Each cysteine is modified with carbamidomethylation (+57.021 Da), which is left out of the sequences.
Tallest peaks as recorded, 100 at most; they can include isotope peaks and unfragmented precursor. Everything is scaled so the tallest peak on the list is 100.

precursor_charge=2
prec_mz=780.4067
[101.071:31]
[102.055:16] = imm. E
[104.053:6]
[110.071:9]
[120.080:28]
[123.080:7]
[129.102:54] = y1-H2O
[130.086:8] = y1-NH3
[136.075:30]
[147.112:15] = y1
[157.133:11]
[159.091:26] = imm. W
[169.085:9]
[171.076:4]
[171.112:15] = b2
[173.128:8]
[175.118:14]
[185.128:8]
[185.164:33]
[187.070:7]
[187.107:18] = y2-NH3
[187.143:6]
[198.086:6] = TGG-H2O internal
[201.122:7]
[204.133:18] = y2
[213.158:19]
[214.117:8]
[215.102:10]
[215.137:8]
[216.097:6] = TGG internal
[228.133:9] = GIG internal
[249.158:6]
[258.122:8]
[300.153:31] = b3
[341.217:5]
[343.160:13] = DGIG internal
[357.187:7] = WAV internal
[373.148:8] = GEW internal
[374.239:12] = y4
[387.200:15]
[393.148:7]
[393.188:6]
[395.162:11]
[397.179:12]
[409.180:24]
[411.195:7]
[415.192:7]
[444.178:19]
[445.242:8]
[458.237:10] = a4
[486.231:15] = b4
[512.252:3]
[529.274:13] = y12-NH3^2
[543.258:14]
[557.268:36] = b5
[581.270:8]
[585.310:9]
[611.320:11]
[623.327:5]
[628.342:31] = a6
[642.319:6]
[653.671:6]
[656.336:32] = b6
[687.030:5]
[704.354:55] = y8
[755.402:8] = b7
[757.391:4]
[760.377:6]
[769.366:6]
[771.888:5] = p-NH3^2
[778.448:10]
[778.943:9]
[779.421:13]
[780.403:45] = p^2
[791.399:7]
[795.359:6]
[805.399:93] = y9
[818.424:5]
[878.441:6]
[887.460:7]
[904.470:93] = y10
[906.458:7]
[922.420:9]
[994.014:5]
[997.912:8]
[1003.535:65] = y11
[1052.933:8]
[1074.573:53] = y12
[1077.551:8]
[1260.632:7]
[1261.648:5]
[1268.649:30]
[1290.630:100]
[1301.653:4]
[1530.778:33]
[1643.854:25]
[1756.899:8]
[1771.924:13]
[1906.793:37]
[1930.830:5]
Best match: LGEWAVVTGGTDGIGK (99%)
PTMs: none; Formula: C69H110N18O23; Monoisotopic mass: 1558.7991 Da; Error: -0.2 ppm; Explained intensity: 49%; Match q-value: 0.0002; Neutral mass: 1558.799 Da; Order taken from the database: L1-G2, G9-D12, G13-I14

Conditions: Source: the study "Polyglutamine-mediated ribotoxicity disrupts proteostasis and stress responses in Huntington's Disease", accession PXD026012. Species in the dataset: Homo sapiens and Mus musculus. Sample conditions: method: HCD, Orbitrap MS/MS peak list (MaxQuant). Proteins were cut into peptides with trypsin. Peaks come from MaxQuant's processed lists, in which most multiply charged fragments are given as 1+.